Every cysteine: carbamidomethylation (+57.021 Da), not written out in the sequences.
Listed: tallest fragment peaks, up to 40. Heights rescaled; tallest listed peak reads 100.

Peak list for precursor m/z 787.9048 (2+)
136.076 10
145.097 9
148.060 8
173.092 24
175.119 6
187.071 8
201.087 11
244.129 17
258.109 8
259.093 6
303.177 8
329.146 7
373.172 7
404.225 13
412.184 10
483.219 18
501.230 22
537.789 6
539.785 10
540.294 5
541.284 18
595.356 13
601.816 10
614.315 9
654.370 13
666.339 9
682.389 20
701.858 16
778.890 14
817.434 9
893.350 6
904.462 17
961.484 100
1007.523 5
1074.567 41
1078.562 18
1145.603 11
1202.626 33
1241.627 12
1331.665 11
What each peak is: no ion series assigned
Call: unknown

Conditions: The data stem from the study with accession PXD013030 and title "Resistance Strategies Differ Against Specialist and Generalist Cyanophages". Digestion: trypsin. Instrument: Q Exactive, HCD.